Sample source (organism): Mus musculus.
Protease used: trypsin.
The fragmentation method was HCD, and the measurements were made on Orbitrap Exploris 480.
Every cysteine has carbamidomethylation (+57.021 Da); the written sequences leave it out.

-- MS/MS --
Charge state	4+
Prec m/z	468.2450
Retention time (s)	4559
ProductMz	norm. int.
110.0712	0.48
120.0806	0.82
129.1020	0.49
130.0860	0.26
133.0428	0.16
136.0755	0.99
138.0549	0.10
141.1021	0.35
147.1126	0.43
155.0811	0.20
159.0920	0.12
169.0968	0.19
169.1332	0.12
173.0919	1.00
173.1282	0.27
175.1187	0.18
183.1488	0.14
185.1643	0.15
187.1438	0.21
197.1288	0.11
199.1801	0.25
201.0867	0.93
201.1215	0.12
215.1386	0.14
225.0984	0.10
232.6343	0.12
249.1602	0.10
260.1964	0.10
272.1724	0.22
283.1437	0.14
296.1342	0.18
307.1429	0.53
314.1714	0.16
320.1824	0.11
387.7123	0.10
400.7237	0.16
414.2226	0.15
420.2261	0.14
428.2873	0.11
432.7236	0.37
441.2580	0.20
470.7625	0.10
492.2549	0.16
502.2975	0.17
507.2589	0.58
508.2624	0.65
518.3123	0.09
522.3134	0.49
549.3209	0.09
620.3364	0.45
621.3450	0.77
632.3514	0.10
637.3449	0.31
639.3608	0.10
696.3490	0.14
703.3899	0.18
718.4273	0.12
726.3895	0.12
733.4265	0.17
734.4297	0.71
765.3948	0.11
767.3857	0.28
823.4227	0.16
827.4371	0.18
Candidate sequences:
#1 ASHPVQFYLTSHGGQLK (0.99)
PTMs: none
Molecular formula: C85H128N24O24
Theoretical neutral mass: 1868.9533 Da
Matched intensity: 29%
Source protein: tRNA methyltransferase 10 homolog A (Trmt10a, Q8C1Z8)
Residues: 134-150
Species: Mus musculus
Measured neutral mass: 1868.951 Da
Assigned peaks: imm H = 110.0712; imm F = 120.0806; y1-H2O = 129.1020; y1-NH3 = 130.0860; imm Y = 136.0755; y1 = 147.1126; y2 = 260.1964; b3 = 296.1342; y6^2+ = 320.1824; y8^2+ = 414.2226; y9^2+ = 470.7625; b5 = 492.2549; y5 = 502.2975; y6 = 639.3608; y7 = 726.3895; b7 = 767.3857; y8 = 827.4371
Further peaks fit a co-eluting peptide: AEIISLCK (2+), giving b2 = 201.0867; y2 = 307.1429; b3 = 314.1714; y3 = 420.2261; y4 = 507.2589; y6 = 733.4265